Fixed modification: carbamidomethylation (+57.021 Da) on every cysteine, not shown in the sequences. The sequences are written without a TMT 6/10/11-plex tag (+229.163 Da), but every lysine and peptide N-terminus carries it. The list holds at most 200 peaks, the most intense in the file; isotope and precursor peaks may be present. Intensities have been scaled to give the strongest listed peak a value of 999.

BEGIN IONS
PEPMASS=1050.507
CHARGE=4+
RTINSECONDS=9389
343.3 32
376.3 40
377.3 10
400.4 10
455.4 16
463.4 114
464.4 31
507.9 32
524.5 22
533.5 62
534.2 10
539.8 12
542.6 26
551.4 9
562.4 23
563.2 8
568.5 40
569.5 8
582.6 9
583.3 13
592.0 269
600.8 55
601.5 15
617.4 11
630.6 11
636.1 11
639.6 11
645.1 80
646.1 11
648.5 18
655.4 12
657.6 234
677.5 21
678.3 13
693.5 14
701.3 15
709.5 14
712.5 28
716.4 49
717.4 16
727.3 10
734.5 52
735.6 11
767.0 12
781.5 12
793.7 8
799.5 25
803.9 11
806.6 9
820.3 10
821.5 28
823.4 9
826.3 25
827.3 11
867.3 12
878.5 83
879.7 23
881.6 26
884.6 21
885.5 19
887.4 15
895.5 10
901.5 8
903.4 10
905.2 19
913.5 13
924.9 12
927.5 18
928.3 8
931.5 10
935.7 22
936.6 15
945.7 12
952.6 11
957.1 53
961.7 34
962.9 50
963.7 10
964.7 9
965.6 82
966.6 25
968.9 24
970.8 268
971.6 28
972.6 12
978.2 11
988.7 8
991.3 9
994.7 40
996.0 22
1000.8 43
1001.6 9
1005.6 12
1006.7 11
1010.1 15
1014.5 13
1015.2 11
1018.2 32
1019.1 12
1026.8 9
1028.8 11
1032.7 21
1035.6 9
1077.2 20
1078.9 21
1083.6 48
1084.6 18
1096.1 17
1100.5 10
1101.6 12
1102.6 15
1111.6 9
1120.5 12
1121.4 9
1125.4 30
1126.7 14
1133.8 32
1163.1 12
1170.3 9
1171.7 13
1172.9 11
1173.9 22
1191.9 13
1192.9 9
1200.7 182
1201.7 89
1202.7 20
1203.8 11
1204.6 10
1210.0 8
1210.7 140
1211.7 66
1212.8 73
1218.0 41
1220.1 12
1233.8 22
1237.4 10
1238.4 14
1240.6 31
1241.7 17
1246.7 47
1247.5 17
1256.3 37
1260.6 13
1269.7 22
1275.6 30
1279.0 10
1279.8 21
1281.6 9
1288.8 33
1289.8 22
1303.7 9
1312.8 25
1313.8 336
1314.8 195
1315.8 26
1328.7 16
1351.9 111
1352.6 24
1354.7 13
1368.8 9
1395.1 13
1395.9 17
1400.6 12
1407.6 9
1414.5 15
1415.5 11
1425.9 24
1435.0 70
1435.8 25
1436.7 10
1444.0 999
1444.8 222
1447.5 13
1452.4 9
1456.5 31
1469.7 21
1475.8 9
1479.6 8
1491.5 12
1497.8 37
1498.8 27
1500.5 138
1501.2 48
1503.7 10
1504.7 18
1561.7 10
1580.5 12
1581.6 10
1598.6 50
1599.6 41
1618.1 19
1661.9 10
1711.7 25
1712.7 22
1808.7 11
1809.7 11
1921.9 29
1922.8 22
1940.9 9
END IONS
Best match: LPQSGSQSSVIPSPPEDDEEEDNDEPLLSGSGDVSK 0.99
Modifications: only the fixed ones; Formula: C170[13C]8H282N42[15N]2O72; Monoisotopic mass: 4197.9967 Da; Source protein: Rab GTPase-activating protein 1 (RABGAP1, Q9Y3P9); Precursor neutral mass: 4197.999 Da; Order not shown by the fragments: P2-Q3, S4-G5, Q7-V10, P12-S13, P14-E21, D22-E25, P26-L28
Ion assignments: [(376.3, "y1 +K"), (463.4, "y2 +S"), (562.4, "y3 +V"), (677.5, "y4 +D"), (734.5, "y5 +G"), (821.5, "y6 +S"), (878.5, "y7 +G"), (965.6, "y8 +S"), (1288.8, "y11 +PLL"), (881.6, "y15 2+"), (1351.9, "y23 2+"), (1444.0, "y25 2+ +PS"), (1500.5, "y26 2+ +I"), (343.3, "b1 +L"), (568.5, "b3 +PQ"), (712.5, "b5 +SG"), (799.5, "b6 +S"), (1200.7, "b10"), (1313.8, "b11 +I"), (657.6, "b11 2+"), (1497.8, "b13 +PS"), (1083.6, "b9-H2O"), (592.0, "b10-H2O 2+"), (1210.7, "b21-H2O 2+"), (377.3, "y1 isotope"), (464.4, "y2 isotope"), (563.2, "y3 isotope"), (569.5, "b3 isotope"), (735.6, "y5 isotope"), (879.7, "y7 isotope"), (966.6, "y8 isotope"), (1084.6, "b9-H2O isotope"), (1201.7, "b10 isotope"), (1289.8, "y11 isotope"), (1314.8, "b11 isotope"), (1498.8, "b13 isotope")]

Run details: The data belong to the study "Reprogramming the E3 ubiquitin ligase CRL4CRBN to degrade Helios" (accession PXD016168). Material from Homo sapiens was analysed. Proteolysis: trypsin. The instrument in this experiment was Orbitrap Fusion Lumos; ions were fragmented by CID. Fragments were measured at unit resolution, so match them within 0.5 m/z.